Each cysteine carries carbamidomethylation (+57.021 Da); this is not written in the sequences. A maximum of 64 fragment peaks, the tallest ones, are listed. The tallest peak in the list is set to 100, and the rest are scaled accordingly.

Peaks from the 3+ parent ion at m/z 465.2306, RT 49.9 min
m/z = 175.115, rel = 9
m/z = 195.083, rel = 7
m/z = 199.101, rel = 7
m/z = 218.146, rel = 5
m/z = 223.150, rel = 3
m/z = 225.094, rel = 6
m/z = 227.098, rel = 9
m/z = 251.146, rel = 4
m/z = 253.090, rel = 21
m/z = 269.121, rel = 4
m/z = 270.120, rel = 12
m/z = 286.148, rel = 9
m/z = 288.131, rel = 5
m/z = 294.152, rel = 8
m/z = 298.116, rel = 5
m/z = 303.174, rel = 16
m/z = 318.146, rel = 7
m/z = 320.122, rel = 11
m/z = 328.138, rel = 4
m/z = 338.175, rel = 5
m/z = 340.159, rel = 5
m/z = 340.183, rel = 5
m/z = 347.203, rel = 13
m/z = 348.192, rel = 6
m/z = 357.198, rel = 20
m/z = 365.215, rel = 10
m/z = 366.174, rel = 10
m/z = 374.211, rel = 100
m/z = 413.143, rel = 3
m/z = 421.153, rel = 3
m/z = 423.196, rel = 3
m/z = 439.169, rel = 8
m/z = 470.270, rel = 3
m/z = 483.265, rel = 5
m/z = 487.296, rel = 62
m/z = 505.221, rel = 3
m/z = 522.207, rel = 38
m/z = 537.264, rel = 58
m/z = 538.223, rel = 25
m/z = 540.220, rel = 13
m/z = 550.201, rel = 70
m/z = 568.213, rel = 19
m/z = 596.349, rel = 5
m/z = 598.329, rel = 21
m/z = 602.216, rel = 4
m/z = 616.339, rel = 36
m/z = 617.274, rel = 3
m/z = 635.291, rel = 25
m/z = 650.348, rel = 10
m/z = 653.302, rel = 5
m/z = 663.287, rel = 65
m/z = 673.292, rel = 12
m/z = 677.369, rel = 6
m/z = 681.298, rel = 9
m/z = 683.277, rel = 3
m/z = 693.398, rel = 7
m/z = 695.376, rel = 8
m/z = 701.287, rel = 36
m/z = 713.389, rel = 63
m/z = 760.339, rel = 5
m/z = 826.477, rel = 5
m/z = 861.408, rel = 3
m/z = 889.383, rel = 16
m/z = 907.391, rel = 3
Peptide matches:
1. EWDHIPEIAQR | 99%
Mods: none; Formula: C62H92N18O19; Precursor mass error: -6.2 ppm; Matched intensity: 63%; Cleavages seen: 7 of 10; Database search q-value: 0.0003; From protein: Tail tubular protein A (gp33, A9J7B9); Protein positions: 112-122; Precursor neutral mass: 1392.670 Da; Order taken from the database: E1-H4
Peak identities: y1 = 175.115; DH internal = 253.090; y2-17 = 286.148; a2 = 288.131; b2-18 = 298.116; y2 = 303.174; IPE internal = 340.183; y6-18^2 = 348.192; y6^2 = 357.198; DHI internal = 366.174; y3 = 374.211; b3-18 = 413.143; WDH internal = 439.169; y4-17 = 470.270; y4 = 487.296; a4 = 540.220; b4-18 = 550.201; b4 = 568.213; y5-18 = 598.329; y5 = 616.339; a5 = 653.302; b5-18 = 663.287; b5 = 681.298; y6-18 = 695.376; y6 = 713.389; b6-18 = 760.339; y7 = 826.477; b7-18 = 889.383; b7 = 907.391

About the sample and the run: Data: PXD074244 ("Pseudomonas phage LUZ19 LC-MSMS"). The specimen is from Pseudomonas phage LUZ19. Proteomic characterisation of purified virions of the lytic Pseudomonas aeruginosa phage LUZ19, done alongside cryo-electron microscopy of the virion structure and cryo-electron tomography of its attachment to host cells. A single sample was analysed to identify the virion proteins. Proteolytic enzyme: trypsin. The measurements were made on impact II.